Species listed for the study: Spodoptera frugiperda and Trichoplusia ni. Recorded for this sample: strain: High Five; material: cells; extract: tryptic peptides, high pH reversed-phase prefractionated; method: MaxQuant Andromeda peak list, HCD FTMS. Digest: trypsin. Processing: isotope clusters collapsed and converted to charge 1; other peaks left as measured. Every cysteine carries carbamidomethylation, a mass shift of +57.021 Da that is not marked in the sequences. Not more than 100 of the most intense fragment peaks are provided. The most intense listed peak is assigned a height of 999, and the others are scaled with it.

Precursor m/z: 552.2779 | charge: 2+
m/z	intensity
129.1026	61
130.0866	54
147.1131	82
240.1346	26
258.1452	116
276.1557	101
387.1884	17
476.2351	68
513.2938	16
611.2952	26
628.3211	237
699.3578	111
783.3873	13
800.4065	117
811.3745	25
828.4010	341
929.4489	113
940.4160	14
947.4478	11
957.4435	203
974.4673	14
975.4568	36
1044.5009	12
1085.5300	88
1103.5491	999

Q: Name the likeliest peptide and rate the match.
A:
#1 RLGWDAEEK | very high, 99%

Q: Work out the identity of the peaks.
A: 129.1026 [y1-H2O], 130.0866 [y1-NH3], 147.1131 [y1], 258.1452 [y2-H2O], 276.1557 [y2], 387.1884 [y3-H2O], 476.2351 [y4], 513.2938 [b4], 611.2952 [b5-NH3], 628.3211 [b5], 699.3578 [b6], 800.4065 [a7], 811.3745 [b7-NH3], 828.4010 [b7], 929.4489 [a8], 940.4160 [b8-NH3], 947.4478 [y8], 957.4435 [b8], 1103.5491 [prec]